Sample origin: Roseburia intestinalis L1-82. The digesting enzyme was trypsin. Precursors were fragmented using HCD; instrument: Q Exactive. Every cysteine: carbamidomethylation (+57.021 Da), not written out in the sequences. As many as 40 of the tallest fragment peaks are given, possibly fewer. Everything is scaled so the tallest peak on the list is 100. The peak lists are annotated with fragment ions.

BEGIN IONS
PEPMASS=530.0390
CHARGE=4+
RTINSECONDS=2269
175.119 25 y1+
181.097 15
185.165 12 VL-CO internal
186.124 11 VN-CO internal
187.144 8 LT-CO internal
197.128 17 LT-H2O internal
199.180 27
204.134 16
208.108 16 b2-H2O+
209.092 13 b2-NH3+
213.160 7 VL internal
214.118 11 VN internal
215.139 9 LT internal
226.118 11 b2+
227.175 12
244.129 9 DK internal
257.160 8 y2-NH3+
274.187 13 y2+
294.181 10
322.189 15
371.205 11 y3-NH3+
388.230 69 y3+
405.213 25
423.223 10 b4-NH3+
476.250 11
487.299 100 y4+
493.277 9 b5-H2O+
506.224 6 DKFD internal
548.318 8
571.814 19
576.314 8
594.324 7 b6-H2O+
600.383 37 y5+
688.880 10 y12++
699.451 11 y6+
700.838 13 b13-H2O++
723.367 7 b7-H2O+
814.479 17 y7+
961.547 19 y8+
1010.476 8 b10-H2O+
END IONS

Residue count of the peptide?
It contains 19 residues.

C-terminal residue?
Arginine [R].

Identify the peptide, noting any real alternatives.
QPLTATETADKFDVLVNVR, probability 0.99

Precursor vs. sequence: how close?
Theoretical m/z 530.0364; mass error +4.9 ppm.

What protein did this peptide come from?
Small ribosomal subunit protein uS9 (rpsI, C7G8L2), residues 50 to 68.

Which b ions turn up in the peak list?
b2.